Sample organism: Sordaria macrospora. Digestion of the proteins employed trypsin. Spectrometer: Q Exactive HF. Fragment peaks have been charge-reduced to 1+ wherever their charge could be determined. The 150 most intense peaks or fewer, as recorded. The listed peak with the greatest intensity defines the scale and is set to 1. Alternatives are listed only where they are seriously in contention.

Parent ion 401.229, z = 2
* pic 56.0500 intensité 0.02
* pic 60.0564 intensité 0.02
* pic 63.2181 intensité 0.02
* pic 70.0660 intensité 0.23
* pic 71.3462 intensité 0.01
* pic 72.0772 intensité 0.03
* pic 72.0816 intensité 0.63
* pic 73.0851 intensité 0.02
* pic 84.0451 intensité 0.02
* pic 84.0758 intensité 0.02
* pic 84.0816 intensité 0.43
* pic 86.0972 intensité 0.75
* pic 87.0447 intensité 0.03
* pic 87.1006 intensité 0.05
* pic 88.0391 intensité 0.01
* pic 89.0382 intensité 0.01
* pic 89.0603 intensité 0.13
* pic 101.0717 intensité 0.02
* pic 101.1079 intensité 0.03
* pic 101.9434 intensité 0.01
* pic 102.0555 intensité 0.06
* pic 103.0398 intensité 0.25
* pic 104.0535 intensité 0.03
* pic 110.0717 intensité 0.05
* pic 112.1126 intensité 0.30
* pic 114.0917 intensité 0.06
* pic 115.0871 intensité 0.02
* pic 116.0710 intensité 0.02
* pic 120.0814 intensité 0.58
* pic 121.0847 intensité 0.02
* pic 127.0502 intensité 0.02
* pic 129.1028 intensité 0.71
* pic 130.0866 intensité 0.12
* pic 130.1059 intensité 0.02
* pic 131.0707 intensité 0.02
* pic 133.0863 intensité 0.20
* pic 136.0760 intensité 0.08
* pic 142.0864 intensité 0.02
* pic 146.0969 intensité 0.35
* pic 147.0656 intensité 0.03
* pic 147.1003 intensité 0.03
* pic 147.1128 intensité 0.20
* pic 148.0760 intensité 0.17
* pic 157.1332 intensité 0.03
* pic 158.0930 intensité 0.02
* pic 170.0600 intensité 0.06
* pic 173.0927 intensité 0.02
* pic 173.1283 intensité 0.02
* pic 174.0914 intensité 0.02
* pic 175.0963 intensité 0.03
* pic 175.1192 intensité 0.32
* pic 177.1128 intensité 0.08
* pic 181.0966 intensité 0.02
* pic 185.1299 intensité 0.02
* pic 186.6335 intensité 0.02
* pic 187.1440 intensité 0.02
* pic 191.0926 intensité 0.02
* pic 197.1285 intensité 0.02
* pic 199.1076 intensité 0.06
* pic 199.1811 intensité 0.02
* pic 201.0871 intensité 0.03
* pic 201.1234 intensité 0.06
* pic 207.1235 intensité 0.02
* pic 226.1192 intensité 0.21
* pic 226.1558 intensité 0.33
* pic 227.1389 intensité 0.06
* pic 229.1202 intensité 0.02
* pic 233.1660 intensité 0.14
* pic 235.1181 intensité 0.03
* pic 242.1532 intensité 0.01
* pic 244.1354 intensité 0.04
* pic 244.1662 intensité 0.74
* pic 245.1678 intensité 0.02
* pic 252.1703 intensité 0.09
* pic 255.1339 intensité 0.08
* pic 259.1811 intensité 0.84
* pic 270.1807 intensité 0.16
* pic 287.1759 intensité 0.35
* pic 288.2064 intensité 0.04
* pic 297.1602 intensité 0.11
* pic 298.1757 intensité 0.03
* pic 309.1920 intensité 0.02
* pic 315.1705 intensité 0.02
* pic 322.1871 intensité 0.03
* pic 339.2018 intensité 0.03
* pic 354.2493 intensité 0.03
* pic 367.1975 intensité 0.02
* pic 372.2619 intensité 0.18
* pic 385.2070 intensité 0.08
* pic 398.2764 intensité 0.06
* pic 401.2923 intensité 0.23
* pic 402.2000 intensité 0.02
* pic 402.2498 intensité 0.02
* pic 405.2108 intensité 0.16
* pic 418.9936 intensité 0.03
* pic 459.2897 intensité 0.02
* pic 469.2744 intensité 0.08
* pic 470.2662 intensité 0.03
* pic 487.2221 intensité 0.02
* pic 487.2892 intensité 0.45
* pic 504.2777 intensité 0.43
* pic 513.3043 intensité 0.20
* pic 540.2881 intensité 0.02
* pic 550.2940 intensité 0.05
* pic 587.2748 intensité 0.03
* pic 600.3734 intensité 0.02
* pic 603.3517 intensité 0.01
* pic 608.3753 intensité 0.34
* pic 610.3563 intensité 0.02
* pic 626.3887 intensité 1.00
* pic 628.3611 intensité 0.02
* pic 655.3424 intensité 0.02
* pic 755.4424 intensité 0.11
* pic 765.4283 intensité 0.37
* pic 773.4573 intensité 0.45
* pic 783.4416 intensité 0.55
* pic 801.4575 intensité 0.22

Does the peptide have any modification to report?
No, there is none to report.

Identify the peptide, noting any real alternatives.
LSNDKPK (confidence 98%)

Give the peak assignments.
70.0660 imm P; 84.0816 imm K-17; 86.0972 imm L/I; 87.1006 imm L/I 13C; 88.0391 imm D; 101.1079 imm K; 129.1028 y1-18; 130.0866 y1-17; 130.1059 y1-18 13C; 147.1128 y1; 173.1283 a2; 201.1234 b2; 226.1558 y2-18; 227.1389 y2-17; 244.1662 y2; 245.1678 y2 13C; 287.1759 a3; 297.1602 b3-18; 315.1705 b3; 354.2493 y3-18; 372.2619 y3; 469.2744 y4-18; 470.2662 y4-17; 487.2892 y4; 655.3424 b6